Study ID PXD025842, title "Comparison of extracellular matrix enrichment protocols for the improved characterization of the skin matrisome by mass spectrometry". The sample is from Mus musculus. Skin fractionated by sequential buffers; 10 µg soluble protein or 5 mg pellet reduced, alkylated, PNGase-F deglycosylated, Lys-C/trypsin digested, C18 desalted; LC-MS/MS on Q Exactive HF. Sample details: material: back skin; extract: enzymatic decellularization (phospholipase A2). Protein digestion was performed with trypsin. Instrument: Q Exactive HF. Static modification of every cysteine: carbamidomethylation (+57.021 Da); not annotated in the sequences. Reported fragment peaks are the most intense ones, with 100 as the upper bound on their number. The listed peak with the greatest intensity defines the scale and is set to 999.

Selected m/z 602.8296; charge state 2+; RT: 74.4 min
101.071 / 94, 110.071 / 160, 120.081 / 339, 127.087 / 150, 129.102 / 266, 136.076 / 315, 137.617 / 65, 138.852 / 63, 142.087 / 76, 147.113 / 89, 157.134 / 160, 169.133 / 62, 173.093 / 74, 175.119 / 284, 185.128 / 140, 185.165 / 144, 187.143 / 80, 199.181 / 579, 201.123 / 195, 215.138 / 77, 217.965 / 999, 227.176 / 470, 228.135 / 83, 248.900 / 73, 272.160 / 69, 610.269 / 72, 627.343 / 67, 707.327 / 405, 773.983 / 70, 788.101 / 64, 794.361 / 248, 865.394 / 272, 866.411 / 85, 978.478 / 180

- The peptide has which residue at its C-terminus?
  Arginine, R.

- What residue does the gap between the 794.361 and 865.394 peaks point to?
  A residue mass of 71.037, that of alanine (A), matches the observed gap of 71.033.

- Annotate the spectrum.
  y1 (175.119), y5 (610.269), y6 (707.327), y7 (794.361), y8 (865.394), y9 (978.478), b2 (227.176), a2 (199.181), LA-CO internal (157.134), LA internal (185.128), LAS internal (272.160), imm. F (120.081)

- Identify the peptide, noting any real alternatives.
  LLLASPGACFR [secure, 99%]

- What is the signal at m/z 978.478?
  For m/z 978.478, the assignment is y9: the last 9 residues (LASPGACFR), charge 1+.

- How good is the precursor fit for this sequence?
  From the calculated m/z, 602.8290, an error of +1.0 ppm follows.